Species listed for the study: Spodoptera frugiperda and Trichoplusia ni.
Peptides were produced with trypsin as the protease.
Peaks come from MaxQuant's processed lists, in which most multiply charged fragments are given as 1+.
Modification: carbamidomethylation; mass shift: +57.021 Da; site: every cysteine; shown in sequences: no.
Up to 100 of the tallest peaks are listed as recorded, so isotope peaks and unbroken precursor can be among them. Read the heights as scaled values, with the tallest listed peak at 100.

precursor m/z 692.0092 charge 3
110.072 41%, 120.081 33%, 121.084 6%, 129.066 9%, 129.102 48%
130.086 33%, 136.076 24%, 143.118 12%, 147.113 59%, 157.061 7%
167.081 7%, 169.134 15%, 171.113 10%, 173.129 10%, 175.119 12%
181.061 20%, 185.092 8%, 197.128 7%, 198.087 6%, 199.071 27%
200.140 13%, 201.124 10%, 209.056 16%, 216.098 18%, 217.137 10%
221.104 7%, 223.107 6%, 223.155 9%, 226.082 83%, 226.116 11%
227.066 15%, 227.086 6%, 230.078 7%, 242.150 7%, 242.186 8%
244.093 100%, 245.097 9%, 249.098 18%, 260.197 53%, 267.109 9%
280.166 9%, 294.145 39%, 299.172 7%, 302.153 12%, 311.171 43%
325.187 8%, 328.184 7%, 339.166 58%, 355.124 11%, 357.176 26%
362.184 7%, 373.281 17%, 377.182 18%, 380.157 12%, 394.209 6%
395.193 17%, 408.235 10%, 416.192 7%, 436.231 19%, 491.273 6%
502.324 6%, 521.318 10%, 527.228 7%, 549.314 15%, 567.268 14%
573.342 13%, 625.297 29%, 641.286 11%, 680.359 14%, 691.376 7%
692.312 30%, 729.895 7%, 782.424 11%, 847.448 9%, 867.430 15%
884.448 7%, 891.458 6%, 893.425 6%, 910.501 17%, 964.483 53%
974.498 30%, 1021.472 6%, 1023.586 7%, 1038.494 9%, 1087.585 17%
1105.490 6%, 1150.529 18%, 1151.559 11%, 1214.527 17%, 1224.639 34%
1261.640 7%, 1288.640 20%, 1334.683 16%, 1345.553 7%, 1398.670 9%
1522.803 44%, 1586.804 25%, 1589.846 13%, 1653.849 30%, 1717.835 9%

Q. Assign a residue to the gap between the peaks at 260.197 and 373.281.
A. Gap of 113.084 observed, consistent with residue mass 113.084 for leucine or isoleucine (L/I).

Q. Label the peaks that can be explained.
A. 147.11: y1; 260.20: y2; 373.28: y3; 502.32: y4; 891.46: y7; 1038.49: y8; 1288.64: y10; 1586.80: y13; 1717.84: y14; 244.09: b2; 357.18: b3; 129.10: y1-H2O; 130.09: y1-NH3; 242.19: y2-H2O; 974.50: y8-CH4SO; 1021.47: y8-NH3; 1087.59: y9-CH4SO; 1224.64: y10-CH4SO; 1522.80: y13-CH4SO; 1653.85: y14-CH4SO; 964.48: y16-NH3++; 226.08: b2-H2O; 227.07: b2-NH3; 339.17: b3-H2O; 527.23: b5-H2O; 216.10: a2; 299.17: int GLQ; 302.15: int LMG; 436.23: int GLQH; 110.07: imm. H; 227.09: b2-H2O 13C; 245.10: b2 13C

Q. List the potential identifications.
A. ENLMGLQHIM(ox)NM(ox)QEILK
P(correct): 0.99

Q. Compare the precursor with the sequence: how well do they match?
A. That is an error of 0.0 ppm, since the calculated m/z is 692.0092.

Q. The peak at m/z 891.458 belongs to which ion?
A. It is y7 at m/z 891.458: the last 7 residues (NMQEILK), charge 1+.

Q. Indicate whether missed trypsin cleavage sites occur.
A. There are none.